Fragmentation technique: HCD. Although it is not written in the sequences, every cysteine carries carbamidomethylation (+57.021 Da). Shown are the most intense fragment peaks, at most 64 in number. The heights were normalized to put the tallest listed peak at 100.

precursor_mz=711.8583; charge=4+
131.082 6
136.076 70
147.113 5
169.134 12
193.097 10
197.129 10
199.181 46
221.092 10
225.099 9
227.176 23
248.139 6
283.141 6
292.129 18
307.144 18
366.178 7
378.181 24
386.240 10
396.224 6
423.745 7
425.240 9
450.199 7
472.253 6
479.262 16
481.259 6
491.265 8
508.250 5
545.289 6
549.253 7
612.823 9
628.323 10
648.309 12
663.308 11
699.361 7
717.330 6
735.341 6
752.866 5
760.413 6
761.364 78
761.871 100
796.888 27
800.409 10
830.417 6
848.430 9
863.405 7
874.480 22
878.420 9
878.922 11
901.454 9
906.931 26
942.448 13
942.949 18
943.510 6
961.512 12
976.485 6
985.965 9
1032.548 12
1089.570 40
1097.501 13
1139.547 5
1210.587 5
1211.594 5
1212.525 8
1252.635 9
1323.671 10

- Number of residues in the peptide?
  Its length is 26 residues.

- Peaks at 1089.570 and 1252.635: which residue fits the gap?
  Subtraction gives 163.065, which matches the residue mass of tyrosine (Y) (163.063).

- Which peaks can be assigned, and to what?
  y1 +K 147.113 | y2 +C 307.144 | y3 +A 378.181 | y4 +I 491.265 | y5 +H 628.323 | y6 +A 699.361 | y7 +T 800.409 | y9 +CH 1097.501 | y9++ 549.253 | y10 +D 1212.525 | y11++ +L 663.308 | y13++ +PV 761.364 | y14++ +A 796.888 | y15++ +Y 878.420 | y16++ +G 906.931 | y17++ +A 942.448 | y18++ +S 985.965 | b2 +IL 227.176 | b4 +N[+0.9840]H 479.262 | b8 874.480 | b9 +S 961.512 | b9++ 481.259 | b10 +A 1032.548 | b11 +G 1089.570 | b11++ 545.289 | b12 +Y 1252.635 | b13 +A 1323.671 | b9-H2O 943.510 | b9-H2O++ 472.253 | a2 199.181 | internal PV-CO 169.134 | internal GY-CO 193.097 | internal PV 197.129 | internal GY 221.092 | internal PGQ 283.141 | internal AGY 292.129 | internal LN[+0.9840]H 366.178 | internal PGQI 396.224 | internal PVLD 425.240 | Imm-Y 136.076 | y13++ iso1 761.871 | y15++ iso1 878.922 | y17++ iso1 942.949

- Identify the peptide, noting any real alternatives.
  ILN[+0.9840]HPGQISAGYAPVLDCHTAHIACK
Confidence in the match: near certain, 98%

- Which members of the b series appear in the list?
  b2, b4, b8, b9, b10, b11, b12 and b13.

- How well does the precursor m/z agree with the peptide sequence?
  Error in ppm: +6.8 (calculated m/z 711.8535).